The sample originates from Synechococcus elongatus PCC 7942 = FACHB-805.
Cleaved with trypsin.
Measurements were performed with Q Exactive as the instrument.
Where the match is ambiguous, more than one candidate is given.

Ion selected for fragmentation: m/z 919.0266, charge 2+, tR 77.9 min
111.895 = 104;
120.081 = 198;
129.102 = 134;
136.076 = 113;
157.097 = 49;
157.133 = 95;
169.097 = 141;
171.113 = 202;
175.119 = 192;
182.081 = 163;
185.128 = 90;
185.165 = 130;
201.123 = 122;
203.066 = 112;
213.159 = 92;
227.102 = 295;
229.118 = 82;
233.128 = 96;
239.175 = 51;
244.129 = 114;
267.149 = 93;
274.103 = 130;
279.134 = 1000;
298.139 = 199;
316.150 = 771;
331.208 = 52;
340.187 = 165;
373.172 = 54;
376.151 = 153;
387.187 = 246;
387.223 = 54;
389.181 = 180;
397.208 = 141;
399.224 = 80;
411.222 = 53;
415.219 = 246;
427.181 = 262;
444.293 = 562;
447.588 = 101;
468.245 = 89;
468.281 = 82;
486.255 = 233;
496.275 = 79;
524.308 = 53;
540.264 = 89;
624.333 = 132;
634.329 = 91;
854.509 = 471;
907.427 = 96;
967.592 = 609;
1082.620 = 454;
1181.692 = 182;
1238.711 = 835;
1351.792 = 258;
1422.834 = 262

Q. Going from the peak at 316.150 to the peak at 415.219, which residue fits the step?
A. A difference of 99.069 is observed; it matches valine (V), residue mass 99.068.

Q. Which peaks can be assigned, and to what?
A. [(129.102, "int GV-CO"), (157.097, "int GV"), (157.133, "int AL-CO"), (171.113, "int VA"), (175.119, "y(1)+"), (185.128, "int AL"), (185.165, "int LV-CO"), (201.123, "int DL-CO"), (203.066, "b(2)+"), (213.159, "int LV"), (229.118, "int DL"), (298.139, "b(3)-H2O+"), (316.150, "b(3)+"), (331.208, "y(3)+"), (387.223, "a(4)+"), (397.208, "b(4)-H2O+"), (399.224, "int DLVA"), (411.222, "int PVVD"), (415.219, "b(4)+"), (444.293, "y(4)+"), (468.245, "b(5)-H2O+"), (486.255, "b(5)+"), (524.308, "int PVVDL"), (854.509, "y(8)+"), (967.592, "y(9)+"), (1082.620, "y(10)+"), (1181.692, "y(11)+"), (1238.711, "y(12)+"), (1351.792, "y(13)+"), (1422.834, "y(14)+")]

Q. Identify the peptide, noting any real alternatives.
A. SDLVALGVDLPVVDLGVR, probability 99%

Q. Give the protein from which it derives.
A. Thioesterase domain-containing protein (Synpcc7942_0701, Q31QD6), residues 57 to 74.

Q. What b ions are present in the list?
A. b2, b3, b4 and b5.

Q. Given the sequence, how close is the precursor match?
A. The theoretical m/z is 919.0251, which gives an error of +1.6 ppm.

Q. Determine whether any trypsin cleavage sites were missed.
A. Missed cleavages: none.